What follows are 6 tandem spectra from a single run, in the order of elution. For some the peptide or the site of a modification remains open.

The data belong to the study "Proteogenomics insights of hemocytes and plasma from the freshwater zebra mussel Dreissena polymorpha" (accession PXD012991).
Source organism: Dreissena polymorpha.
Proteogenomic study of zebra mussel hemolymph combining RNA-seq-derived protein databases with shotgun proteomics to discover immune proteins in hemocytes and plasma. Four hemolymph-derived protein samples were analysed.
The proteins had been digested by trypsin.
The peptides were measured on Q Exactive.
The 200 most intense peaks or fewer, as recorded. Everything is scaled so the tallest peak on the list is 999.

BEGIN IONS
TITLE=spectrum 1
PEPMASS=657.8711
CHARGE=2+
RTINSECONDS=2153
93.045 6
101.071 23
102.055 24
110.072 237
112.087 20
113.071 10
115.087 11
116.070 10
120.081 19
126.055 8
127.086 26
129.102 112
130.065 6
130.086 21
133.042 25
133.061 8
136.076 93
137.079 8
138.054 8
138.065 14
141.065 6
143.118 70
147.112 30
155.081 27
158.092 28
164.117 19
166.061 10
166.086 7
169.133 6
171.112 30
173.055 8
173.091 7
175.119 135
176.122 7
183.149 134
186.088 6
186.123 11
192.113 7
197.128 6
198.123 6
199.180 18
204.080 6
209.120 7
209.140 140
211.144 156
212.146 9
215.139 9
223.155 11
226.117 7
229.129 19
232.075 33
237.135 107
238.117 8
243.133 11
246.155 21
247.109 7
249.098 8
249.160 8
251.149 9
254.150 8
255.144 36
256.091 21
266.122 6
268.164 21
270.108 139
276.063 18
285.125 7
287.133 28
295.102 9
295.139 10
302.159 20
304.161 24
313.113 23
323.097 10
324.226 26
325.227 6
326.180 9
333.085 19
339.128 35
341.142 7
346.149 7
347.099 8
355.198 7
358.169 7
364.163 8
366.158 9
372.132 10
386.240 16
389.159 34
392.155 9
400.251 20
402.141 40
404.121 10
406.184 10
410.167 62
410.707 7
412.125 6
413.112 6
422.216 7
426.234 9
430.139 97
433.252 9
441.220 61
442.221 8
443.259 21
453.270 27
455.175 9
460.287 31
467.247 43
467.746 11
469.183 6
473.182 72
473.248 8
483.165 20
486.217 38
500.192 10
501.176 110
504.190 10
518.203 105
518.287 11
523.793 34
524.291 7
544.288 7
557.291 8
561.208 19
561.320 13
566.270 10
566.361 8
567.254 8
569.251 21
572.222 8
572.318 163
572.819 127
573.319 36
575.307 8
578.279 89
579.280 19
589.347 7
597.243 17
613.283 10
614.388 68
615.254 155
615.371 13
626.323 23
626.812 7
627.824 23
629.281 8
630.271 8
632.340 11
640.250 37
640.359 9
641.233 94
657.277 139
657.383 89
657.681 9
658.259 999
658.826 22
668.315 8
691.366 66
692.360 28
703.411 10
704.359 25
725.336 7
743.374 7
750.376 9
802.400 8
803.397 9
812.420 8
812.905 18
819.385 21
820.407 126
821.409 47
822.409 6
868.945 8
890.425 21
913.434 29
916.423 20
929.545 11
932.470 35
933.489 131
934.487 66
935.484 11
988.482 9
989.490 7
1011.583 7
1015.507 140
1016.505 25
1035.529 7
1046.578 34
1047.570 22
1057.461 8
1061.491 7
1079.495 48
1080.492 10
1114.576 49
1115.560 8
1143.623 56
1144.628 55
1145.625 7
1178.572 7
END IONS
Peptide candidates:
* AVPLIELHHER with an M+1 precursor - 0.99
Organism: Dreissena polymorpha
Explained peaks: 110.07 Imm-H, 572.32 y9++, 175.12 y1, 933.49 y7, 572.82 y9++ 13C, 820.41 y6, 578.28 y4, 143.12 a2, 691.37 y5, 934.49 y7 13C, 441.22 y3, 1143.62 y9, 1144.63 y9 13C, 821.41 y6 13C, 467.25 y7++, 573.32 y9++ 13C2, 1046.58 y8, 523.79 y8++, 171.11 b2, 287.13 y2-NH3, 158.09 y1-NH3, 453.27 int PLIE, 324.23 int PLI, 304.16 y2, 102.06 Imm-E, 268.16 b3, 112.09 Imm-R-NH3, 579.28 y4 13C, 467.75 y7++ 13C, 935.48 y7 13C2, 703.41 int PLIELH, 803.40 y6-H2O 13C, 442.22 y3 13C, 802.40 y6-H2O, 410.71 y6++, 524.29 y8++ 13C, 176.12 y1 13C, 1145.63 y9 13C2, 325.23 int PLI 13C, 822.41 y6 13C2

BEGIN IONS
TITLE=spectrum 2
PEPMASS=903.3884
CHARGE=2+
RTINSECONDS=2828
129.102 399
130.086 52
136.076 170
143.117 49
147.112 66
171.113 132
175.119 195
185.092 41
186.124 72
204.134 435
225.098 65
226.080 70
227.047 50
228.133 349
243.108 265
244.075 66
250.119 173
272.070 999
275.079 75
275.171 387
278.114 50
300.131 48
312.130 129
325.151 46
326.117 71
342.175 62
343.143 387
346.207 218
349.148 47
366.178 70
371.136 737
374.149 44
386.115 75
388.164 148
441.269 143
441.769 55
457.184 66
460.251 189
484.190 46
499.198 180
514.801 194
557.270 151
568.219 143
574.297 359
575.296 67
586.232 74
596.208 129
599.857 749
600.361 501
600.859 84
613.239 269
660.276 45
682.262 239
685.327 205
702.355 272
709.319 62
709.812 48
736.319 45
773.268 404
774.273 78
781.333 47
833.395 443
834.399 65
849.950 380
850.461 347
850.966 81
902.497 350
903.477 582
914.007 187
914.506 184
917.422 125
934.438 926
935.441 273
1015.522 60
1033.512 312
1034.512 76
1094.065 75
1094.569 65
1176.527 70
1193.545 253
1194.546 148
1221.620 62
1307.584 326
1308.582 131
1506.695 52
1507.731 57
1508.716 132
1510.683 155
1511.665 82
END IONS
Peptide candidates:
* C[Carbamidomethyl]Q[Ammonia-loss]VQNC[Carbamidomethyl]VTMQNNAAGK - 0.60
* C[Carbamidomethyl]QVQ[Ammonia-loss]NC[Carbamidomethyl]VTMQNNAAGK - 0.15
* anything else - 0.25
Explained peaks (first sequence): 272.07 b2, 934.44 y9, 371.14 b3, 833.40 y8, 204.13 y2, 773.27 b6, 129.10 y1-H2O, 343.14 a3, 275.17 y3, 574.30 y6, 228.13 int VQ, 1307.58 y12, 1033.51 y10, 935.44 y9 13C, 702.36 y7, 613.24 b5, 243.11 int QN, 1193.55 y11, 346.21 y4, 685.33 y7-NH3, 460.25 y5, 499.20 b4, 557.27 y6-NH3, 1194.55 y11 13C, 1308.58 y12 13C, 596.21 b5-NH3, 917.42 y9-NH3, 774.27 b6 13C, 1034.51 y10 13C, 275.08 int NC[Carbamidomethyl], 186.12 y2-H2O, 1176.53 y11-NH3, 575.30 y6 13C, 244.08 a2, 147.11 y1, 834.40 y8 13C, 709.32 y13-H2O++, 342.18 int VQN, 130.09 y1-NH3, 300.13 int NNA, 374.15 int NC[Carbamidomethyl]V

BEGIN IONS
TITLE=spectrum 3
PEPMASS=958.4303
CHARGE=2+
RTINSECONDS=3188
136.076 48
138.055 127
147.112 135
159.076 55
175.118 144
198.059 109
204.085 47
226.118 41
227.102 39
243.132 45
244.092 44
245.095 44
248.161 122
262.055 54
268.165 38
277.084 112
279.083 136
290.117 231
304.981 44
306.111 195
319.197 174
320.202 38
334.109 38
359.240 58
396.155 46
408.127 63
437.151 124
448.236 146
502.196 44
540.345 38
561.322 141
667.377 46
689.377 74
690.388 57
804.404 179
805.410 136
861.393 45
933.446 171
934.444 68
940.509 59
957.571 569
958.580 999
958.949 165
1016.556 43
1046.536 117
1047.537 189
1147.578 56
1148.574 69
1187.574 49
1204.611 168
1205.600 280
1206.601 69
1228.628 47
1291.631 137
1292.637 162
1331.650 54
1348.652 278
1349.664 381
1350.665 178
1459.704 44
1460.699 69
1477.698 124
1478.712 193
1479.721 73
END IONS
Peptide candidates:
* SAM[Oxidation]MEGSGTLEDQLEATK with an M+2 precursor - 0.55
* SAMM[Oxidation]EGSGTLEDQLEATK with an M+2 precursor - 0.40
Organism: Dreissena polymorpha
Explained peaks (first sequence): 1349.66 y13 13C, 1348.65 y13, 306.11 b3, 1478.71 y14 13C, 1047.54 y9 13C, 804.40 y7, 1350.67 y13 13C2, 319.20 y3, 933.45 y8, 1204.61 y11, 1292.64 y12 13C, 448.24 y4, 561.32 y5, 1291.63 y12, 279.08 int M[Oxidation]M, 805.41 y7 13C, 147.11 y1, 1477.70 y14, 437.15 b4, 248.16 y2, 1046.54 y9, 689.38 y6, 1479.72 y14 13C2, 1148.57 y10 13C, 934.44 y8 13C, 408.13 int M[Oxidation]ME, 1147.58 y10, 159.08 b2, 1187.57 y11-NH3, 243.13 int LE, 502.20 b5-CH4SO, 244.09 int DQ, 320.20 y3 13C

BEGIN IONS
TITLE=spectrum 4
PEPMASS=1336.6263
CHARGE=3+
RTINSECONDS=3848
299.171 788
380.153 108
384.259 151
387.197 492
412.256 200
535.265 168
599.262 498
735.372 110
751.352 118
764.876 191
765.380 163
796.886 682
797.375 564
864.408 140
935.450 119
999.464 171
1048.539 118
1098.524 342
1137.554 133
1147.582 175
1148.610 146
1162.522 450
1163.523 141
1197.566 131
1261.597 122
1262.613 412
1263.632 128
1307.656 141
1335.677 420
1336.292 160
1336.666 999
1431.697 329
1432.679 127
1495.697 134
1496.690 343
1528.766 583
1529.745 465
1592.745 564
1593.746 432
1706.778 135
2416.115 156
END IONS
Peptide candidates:
* ALNIYSEKEVDQYQGAAQYENPPHVYALTDNM[Oxidation]YR with an M+1 precursor - 0.80
* anything else - 0.20
Explained peaks: 299.17 b3, 796.89 y13++, 1528.77 y13-CH4SO, 1592.75 y13, 599.26 y4, 1162.52 y9, 1593.75 y13 13C, 1262.61 b11, 1496.69 y12 13C, 1098.52 y9-CH4SO, 1431.70 y12-CH4SO, 412.26 b4, 1147.58 b10, 999.46 y8, 535.27 y4-CH4SO, 1336.29 precursor+++, 384.26 a4, 1163.52 y9 13C, 1706.78 y14, 1495.70 y12, 1261.60 y10, 1048.54 b9

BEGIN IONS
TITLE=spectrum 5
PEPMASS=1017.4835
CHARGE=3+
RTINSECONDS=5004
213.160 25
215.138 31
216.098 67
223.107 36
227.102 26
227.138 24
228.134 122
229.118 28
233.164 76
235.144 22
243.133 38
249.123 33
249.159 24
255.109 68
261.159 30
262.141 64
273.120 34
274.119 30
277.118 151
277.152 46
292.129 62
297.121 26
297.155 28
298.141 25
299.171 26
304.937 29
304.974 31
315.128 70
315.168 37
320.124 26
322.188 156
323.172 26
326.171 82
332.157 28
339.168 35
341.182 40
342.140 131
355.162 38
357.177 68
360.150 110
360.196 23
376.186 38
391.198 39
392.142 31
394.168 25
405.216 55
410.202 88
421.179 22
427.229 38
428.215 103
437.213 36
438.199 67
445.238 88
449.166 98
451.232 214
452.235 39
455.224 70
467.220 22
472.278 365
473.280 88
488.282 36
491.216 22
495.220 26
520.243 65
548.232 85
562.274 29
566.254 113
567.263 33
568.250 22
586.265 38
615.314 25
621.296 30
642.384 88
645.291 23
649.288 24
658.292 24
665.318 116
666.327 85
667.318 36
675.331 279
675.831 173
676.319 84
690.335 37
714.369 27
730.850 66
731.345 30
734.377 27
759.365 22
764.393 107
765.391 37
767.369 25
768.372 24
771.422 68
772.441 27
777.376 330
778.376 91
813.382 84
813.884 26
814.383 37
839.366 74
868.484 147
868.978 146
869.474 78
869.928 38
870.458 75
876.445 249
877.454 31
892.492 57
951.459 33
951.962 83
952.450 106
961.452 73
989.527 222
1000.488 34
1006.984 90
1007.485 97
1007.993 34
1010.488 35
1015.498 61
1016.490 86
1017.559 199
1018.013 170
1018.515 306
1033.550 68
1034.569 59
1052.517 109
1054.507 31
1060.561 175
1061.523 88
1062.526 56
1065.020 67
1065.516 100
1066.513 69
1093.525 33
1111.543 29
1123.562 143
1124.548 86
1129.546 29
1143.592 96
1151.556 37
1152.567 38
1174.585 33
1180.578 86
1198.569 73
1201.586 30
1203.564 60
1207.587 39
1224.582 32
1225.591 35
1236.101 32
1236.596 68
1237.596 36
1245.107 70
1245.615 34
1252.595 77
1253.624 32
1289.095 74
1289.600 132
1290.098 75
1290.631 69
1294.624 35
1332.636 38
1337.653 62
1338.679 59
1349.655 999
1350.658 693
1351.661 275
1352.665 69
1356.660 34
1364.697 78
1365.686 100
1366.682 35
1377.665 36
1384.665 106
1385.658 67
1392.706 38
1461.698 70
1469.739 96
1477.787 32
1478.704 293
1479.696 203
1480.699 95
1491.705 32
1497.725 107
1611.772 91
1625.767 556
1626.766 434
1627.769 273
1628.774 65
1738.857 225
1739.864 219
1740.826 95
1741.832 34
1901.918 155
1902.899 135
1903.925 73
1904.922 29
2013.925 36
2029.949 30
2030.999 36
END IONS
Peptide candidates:
* GTNSLGDFEVQYIFEPEAC[Carbamidomethyl]KVVDEFR with an M+1 precursor - 0.95
Organism: Dreissena polymorpha
Explained peaks: 1349.66 y11, 1350.66 y11 13C, 1625.77 y13, 1626.77 y13 13C, 1478.70 y12, 675.33 y11++, 1351.66 y11 13C2, 1627.77 y13 13C2, 1738.86 y14, 1739.86 y14 13C, 451.23 y3, 1479.70 y12 13C, 675.83 y11++ 13C, 322.19 y2, 1901.92 y15, 277.12 int FE, 1123.56 y9, 1289.60 y21++ 13C, 342.14 b4-H2O, 228.13 int VQ, 665.32 y5, 566.25 y4, 360.15 b4, 1052.52 y8, 764.39 y6, 1065.52 y17++ 13C, 449.17 int GDFE, 1007.49 y16-NH3++ 13C, 1480.70 y12 13C2, 1006.98 y16-NH3++, 666.33 y5 13C, 813.38 y13++, 951.96 y15++ 13C, 1252.60 y10, 233.16 int IF-CO, 1290.10 y21++ 13C2, 1289.10 y21++, 455.22 b5-H2O, 1461.70 y12-NH3, 1352.67 y11 13C3, 255.11 b3-H2O, 357.18 int EVQ, 216.10 int TN, 1065.02 y17++, 730.85 y12-H2O++, 1628.77 y13 13C3, 520.24 int EVQY, 292.13 int QY, 1015.50 y16++, 892.49 y7, 405.22 int QYI, 277.15 int YI, 452.24 y3 13C, 391.20 int VQY, 869.93 y14++, 1332.64 y11-NH3, 376.19 int FEV, 586.27 int PEAC[Carbamidomethyl]K, 765.39 y6 13C, 315.17 int NSL, 814.38 y13++ 13C2, 339.17 int EVQ-H2O, 1007.99 y16-NH3++ 13C2, 273.12 b3, 249.12 int FE-CO, 951.46 y15++, 392.14 int DFE, 2029.95 y16, 261.16 int IF, 1129.55 y18++, 562.27 y9++, 332.16 a4, 297.16 int NSL-H2O, 229.12 int EV, 813.88 y13++ 13C, 320.12 int GDF, 227.10 int EP, 298.14 int PEA, 249.16 int YI-CO, 645.29 b7, 491.22 int DFEV

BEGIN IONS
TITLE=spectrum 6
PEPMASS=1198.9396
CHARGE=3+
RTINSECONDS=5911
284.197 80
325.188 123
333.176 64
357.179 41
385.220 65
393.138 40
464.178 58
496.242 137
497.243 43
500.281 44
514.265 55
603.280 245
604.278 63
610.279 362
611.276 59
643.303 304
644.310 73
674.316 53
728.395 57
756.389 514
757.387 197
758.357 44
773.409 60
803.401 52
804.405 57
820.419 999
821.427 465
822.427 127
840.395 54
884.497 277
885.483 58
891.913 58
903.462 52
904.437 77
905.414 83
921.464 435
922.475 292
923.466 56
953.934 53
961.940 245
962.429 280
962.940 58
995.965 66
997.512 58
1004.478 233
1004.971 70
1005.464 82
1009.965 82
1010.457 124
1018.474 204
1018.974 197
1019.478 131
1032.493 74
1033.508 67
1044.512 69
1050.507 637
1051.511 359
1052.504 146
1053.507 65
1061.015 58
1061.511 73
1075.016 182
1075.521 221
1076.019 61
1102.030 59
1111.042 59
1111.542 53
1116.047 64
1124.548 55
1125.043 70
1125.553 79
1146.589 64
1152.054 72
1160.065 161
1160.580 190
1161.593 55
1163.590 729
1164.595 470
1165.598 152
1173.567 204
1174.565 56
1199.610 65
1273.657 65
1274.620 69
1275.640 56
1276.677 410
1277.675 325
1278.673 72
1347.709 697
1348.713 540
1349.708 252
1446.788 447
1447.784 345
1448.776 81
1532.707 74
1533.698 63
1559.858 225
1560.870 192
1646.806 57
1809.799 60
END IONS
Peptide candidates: no reliable match